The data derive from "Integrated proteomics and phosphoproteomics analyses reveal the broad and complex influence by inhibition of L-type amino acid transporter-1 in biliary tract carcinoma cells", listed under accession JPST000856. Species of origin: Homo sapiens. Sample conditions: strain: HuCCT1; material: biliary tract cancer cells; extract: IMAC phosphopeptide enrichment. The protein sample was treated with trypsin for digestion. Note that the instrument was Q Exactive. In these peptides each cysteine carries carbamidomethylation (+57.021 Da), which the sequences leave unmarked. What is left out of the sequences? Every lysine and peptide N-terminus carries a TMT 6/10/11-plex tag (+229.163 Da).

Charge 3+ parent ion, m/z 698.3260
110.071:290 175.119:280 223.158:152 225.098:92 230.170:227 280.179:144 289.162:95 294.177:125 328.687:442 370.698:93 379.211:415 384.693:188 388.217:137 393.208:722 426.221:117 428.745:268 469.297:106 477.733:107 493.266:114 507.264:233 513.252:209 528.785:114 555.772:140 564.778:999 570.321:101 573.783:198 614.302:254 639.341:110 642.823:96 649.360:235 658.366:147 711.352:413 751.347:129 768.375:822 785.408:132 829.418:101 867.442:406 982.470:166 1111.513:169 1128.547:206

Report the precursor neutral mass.
Multiplying (m/z − 1.00728) by 3 gives a neutral mass of 2091.956 Da.

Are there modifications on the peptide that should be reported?
Reportable modification: yes; phosphorylation on S4.

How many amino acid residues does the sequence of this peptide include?
The peptide is 16 residues long.

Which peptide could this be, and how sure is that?
RSNS[Phospho]EVEDVGPTSHNR
How sure: 0.99

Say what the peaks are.
564.778 is b8-H3PO4++ | 768.375 is y7 | 393.208 is b5-H3PO4++ | 328.687 is b4-H3PO4++ | 711.352 is y6 | 867.442 is y8 | 110.071 is immonium H | 175.119 is y1 | 614.302 is y5 | 507.264 is b7-H3PO4++ | 230.170 is tag ion | 513.252 is y4 | 1128.547 is b8-H3PO4 | 384.693 is y7++ | 785.408 is b5-H3PO4 | 751.347 is y7-NH3 | 294.177 is b3++ | 426.221 is y3 | 570.321 is b3-NH3 | 642.823 is b10-H3PO4++ | 289.162 is y2 | 225.098 is internal SH

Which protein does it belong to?
Probable ATP-dependent RNA helicase DDX10 (DDX10, Q13206), residues 828 to 843.

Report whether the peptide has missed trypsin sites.
The missed-cleavage count is 1, with no cut after R1.

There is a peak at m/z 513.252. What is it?
mz=513.252; ion=y4; description=the last 4 residues (SHNR), charge 1+